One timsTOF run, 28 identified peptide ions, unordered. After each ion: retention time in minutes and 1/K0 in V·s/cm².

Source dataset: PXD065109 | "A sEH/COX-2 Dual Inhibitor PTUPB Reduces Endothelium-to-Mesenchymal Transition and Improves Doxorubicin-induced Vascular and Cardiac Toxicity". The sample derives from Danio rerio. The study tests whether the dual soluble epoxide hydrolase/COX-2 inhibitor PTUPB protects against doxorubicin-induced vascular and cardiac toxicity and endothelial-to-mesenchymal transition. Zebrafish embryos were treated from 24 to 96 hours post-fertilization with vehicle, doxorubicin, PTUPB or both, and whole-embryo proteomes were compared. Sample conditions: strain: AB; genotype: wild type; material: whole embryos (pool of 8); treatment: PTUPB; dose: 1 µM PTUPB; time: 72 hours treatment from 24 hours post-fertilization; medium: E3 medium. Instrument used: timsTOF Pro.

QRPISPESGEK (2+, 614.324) RT 18.3 min; 1/K0 = 0.863
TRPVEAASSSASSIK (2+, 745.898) RT 22.2 min; 1/K0 = 0.988
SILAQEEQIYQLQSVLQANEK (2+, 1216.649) RT 67.0 min; 1/K0 = 1.231
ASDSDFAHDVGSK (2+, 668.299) RT 23.4 min; 1/K0 = 0.932
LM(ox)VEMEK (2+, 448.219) RT 26.4 min; 1/K0 = 0.791
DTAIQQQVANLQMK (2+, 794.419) RT 53.5 min; 1/K0 = 1.002
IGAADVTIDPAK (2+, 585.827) RT 51.4 min; 1/K0 = 0.876
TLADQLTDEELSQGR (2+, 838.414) RT 53.0 min; 1/K0 = 1.011
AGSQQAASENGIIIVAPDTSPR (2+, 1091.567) RT 54.5 min; 1/K0 = 1.146
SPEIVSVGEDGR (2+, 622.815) RT 46.9 min; 1/K0 = 0.877
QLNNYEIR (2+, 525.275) RT 27.0 min; 1/K0 = 0.857
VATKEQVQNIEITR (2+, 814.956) RT 59.8 min; 1/K0 = 1.027
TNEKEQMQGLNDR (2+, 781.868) RT 21.4 min; 1/K0 = 0.983
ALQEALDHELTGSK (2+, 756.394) RT 64.4 min; 1/K0 = 1.025
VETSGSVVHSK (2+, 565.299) RT 17.9 min; 1/K0 = 0.878
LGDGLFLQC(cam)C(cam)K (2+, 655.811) RT 61.5 min; 1/K0 = 0.926
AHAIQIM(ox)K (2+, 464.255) RT 21.0 min; 1/K0 = 0.767
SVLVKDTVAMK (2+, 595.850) RT 28.9 min; 1/K0 = 0.900
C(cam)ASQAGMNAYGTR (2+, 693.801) RT 22.3 min; 1/K0 = 0.914
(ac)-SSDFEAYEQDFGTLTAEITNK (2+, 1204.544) RT 65.2 min; 1/K0 = 1.274
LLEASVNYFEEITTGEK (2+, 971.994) RT 67.4 min; 1/K0 = 1.132
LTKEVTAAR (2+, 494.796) RT 18.5 min; 1/K0 = 0.815
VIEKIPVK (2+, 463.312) RT 26.0 min; 1/K0 = 0.780
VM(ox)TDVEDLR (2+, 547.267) RT 27.2 min; 1/K0 = 0.845
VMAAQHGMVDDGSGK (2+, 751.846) RT 21.7 min; 1/K0 = 1.000
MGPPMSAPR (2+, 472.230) RT 27.0 min; 1/K0 = 0.747
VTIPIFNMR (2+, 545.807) RT 67.8 min; 1/K0 = 0.847
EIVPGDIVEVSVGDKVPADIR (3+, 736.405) RT 67.8 min; 1/K0 = 0.902